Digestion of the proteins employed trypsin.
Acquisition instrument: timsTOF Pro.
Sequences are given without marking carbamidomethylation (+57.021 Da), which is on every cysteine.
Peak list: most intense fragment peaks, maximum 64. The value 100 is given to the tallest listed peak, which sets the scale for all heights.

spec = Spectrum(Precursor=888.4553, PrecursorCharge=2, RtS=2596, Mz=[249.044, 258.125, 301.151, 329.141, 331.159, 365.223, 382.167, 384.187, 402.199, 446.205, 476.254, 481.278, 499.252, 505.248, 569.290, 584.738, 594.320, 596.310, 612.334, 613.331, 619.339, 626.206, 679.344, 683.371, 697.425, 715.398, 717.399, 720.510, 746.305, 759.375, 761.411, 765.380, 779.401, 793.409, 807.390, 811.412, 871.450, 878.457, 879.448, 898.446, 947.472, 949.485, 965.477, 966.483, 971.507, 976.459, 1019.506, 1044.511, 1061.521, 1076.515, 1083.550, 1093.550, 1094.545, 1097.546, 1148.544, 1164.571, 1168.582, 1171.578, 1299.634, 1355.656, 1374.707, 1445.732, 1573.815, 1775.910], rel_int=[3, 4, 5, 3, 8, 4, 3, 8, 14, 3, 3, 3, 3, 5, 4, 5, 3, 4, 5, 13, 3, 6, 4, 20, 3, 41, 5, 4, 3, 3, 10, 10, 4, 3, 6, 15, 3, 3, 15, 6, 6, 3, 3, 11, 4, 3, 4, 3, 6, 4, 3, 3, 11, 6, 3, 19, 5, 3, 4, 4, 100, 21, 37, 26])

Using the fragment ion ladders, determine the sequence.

A precursor at m/z 888.4553 with charge 2+ means a neutral mass of 1774.896 Da.

y ladder, starting at 19.018 for water plus a proton, read from the C-terminus:
y 715.398: +696.380 = an unread stretch
y 878.457: +163.059 = Y
y 965.477: +87.020 = S
y 1093.550: +128.073 = Q
y 1164.571: +71.021 = A
y 1374.707: +210.136 = tentatively L/I + P, order unknown
y 1573.815: +199.108 = tentatively A + Q, order unknown
Intact peptide (MH+) less the final y ion: 202.09 = tentatively A + M, or T + T, order unknown

b ions, from the N-terminus, starting at a proton (1.007):
b 331.159: +330.152 = an unread stretch
b 402.199: +71.040 = A
b 499.252: +97.053 = P
b 612.334: +113.082 = L/I
b 683.371: +71.037 = A
b 898.446: +215.075 = tentatively N + T, or Q + S, order unknown
b 1061.521: +163.075 = Y
From the last b ion up to MH+ less water: 696.37 = an unread stretch

Across the two ladders, b 331.159 to the complement of y 1573.815: 128.06 = Q

Together the steps give [202.09 Da]QAPLAQSY[696.380 Da], with each open stretch written as its mass. L = Leu or Ile.

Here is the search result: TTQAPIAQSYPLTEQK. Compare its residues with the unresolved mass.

202.09 = TT (calculated 202.095)
696.380 = PLTEQK (calculated 696.381)
Calculated mass 1774.910 Da; observed 1774.896 Da.

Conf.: almost certain, 99%
Peak labels:
| m/z | ion |
|---|---|
| 715.398 | y(6)+ |
| 878.457 | y(7)+ +Y |
| 965.477 | y(8)+ +S |
| 1093.550 | y(9)+ +Q |
| 1164.571 | y(10)+ +A |
| 1374.707 | y(12)+ +PI |
| 1573.815 | y(14)+ +QA |
| 331.159 | b(3)+ +TTQ |
| 402.199 | b(4)+ +A |
| 499.252 | b(5)+ +P |
| 612.334 | b(6)+ +I |
| 683.371 | b(7)+ +A |
| 898.446 | b(9)+ +QS |
| 1061.521 | b(10)+ +Y |
| 947.472 | y(8)-H2O+ |
| 1076.515 | y(9)-NH3+ |
| 679.344 | y(12)-NH3++ |
| 384.187 | b(4)-H2O+ |
| 594.320 | b(6)-H2O+ |
| 793.409 | b(8)-H2O+ |
| 1044.511 | b(10)-NH3+ |
| 879.448 | parent-H2O++ |
| 1775.910 | parent+ |
| 301.151 | int. TQA |
| 569.290 | int. PLTEQ |